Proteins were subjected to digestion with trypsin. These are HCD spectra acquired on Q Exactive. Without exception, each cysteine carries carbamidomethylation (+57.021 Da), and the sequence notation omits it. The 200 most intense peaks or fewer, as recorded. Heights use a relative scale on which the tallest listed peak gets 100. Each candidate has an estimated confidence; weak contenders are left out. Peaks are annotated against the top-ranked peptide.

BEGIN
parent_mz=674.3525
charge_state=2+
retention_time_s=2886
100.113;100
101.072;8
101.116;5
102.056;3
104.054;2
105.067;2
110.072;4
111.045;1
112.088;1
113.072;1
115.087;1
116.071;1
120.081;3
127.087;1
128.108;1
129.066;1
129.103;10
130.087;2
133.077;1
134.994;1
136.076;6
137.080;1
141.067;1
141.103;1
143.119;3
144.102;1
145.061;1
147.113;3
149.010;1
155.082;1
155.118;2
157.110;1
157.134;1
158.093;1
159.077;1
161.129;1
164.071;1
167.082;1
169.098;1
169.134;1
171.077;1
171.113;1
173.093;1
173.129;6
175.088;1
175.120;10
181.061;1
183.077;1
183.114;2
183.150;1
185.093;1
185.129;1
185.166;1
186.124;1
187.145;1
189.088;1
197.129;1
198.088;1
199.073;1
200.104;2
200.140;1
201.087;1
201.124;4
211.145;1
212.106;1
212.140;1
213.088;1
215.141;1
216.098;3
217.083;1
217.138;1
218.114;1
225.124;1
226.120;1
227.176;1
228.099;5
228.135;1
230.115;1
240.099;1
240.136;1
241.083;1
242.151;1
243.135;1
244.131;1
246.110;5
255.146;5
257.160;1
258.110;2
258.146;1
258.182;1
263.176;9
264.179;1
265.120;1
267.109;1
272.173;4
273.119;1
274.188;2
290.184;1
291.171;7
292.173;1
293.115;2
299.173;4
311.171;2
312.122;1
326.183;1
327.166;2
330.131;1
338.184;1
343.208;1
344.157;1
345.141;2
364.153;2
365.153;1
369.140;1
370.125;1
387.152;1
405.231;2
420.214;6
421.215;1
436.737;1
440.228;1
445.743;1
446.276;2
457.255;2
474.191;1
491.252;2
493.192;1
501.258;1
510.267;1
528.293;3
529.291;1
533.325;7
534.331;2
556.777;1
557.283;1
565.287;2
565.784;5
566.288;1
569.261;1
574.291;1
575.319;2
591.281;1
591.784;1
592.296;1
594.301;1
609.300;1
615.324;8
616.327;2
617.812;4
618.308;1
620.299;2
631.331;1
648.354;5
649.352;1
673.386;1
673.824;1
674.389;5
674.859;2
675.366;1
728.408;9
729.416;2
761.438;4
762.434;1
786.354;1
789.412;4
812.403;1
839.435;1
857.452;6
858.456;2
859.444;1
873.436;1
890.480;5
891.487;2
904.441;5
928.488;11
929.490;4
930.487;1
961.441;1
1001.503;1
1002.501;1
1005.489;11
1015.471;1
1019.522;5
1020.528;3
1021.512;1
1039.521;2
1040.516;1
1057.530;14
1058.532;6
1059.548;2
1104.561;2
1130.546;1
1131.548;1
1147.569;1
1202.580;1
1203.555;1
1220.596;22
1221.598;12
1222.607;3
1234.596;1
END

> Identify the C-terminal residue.
Arginine, symbol R.

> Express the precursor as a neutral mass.
Computed: 1346.690 Da. Method: (m/z − 1.00728) × 2.

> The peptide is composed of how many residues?
Its length is 11 residues.

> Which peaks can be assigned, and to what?
175.12,y1 +R
274.19,y2 +V
405.23,y3 +M
533.33,y4 +K
648.35,y5 +D
761.44,y6 +I
890.48,y7 +E
445.74,y7++
1019.52,y8 +E
510.27,y8++
574.29,y9++ +Q
617.81,y10++ +S
201.12,b2 +LS
157.11,y1-H2O
158.09,y1-NH3
257.16,y2-NH3
631.33,y5-NH3
436.74,y7-H2O++
1001.50,y8-H2O
501.26,y8-H2O++
1130.55,y9-NH3
565.29,y9-H2O++
565.78,y9-NH3++
609.30,y10-NH3++
183.11,b2-H2O
311.17,b3-H2O
569.26,b5-H2O
173.13,a2
101.07,imm. Q
102.06,imm. E
104.05,imm. M
112.09,imm. R-NH3
534.33,y4 M+1
566.29,y9-NH3++ M+1
618.31,y10++ M+1
649.35,y5 M+1
891.49,y7 M+1
1002.50,y8-H2O M+1
1020.53,y8 M+1
1131.55,y9-NH3 M+1

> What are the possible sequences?
LSQEEIDKMVR
ID confidence: near certain
Not ruled out: n/a

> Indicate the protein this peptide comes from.
Chaperone protein DnaK (hsp70, Q1Q6N6, Kuenenia stuttgartiensis), residues 483 to 493.

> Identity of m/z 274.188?
The ion observed at m/z 274.188 is y2. It represents the last 2 residues (VR), charge 1+.

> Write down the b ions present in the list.
b2.